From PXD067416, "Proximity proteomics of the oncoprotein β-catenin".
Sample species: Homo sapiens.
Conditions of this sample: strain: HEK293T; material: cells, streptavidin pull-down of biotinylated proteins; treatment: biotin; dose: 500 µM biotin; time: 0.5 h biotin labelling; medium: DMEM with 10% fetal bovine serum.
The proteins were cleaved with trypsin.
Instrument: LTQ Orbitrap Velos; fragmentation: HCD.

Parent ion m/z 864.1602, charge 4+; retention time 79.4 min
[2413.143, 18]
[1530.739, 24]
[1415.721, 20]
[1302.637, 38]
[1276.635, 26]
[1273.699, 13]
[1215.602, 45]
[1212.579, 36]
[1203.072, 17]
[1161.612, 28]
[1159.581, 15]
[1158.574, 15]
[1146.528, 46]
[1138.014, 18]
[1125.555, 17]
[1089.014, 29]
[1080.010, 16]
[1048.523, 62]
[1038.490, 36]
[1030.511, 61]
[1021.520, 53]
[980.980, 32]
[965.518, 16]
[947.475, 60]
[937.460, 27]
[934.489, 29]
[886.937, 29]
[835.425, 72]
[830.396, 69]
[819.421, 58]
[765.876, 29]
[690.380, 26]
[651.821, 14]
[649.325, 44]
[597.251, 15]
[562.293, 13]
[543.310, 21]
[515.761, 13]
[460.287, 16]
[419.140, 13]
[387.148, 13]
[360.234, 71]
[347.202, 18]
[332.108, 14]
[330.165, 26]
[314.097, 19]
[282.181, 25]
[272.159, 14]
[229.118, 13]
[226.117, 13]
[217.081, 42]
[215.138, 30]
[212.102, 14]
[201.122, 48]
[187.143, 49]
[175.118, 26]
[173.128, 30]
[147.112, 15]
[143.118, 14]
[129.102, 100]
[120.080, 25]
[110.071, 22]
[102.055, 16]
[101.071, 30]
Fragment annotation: y1 +R = 175.118 | y3 +KG = 360.234 | y5 +SD = 562.293 | y6 +S = 649.325 | y8 +SV = 835.425 | y9 +V = 934.489 | y10 +S = 1021.520 | y11 +H = 1158.574 | y12 +G = 1215.602 | y13 +S = 1302.637 | y13^2 = 651.821 | y14 +L = 1415.721 | y15 +D = 1530.739 | y15^2 = 765.876 | y16^2 +E = 830.396 | y17^2 +L = 886.937 | y18^2 +T = 937.460 | y19^2 +S = 980.980 | y20^2 +D = 1038.490 | y21^2 +T = 1089.014 | y22^2 +D = 1146.528 | y23^2 +L = 1203.072 | b2 +LS = 201.122 | b5 +VKD = 543.310 | b5^2 = 272.159 | b6 +F = 690.380 | b7 +E = 819.421 | b8 +Q = 947.475 | b9 +T = 1048.523 | b10 +L = 1161.612 | b11 +D = 1276.635 | y21-H2O^2 = 1080.010 | y22-NH3^2 = 1138.014 | b3-H2O = 282.181 | b9-H2O = 1030.511 | b9-H2O^2 = 515.761 | a2 = 173.128 | internal-TL-CO = 187.143 | internal-TL = 215.138 | internal-DT = 217.081 | internal-LD = 229.118 | internal-DTD-H2O = 314.097 | internal-TLD = 330.165 | internal-DTD = 332.108 | internal-DTDS = 419.140 | imm Q = 101.071 | imm E = 102.055 | imm H = 110.071 | imm F = 120.080 | y11+i = 1159.581
Shortlist:
1) LSVKDFEQTLDTDSTLEDLSGHSVSVSSDKGR via the M+1 peak (probable)
Modifications: none
Elemental formula: C144H234N40O58
Theoretical neutral mass: 3451.6591 Da
Bond coverage: 25 of 31
Protein match: Centrosome-associated protein 350 (CEP350, Q5VT06)
Order not fixed by the main ion series: L1-S2, V3-D5, S25-V26, S28-D29, K30-G31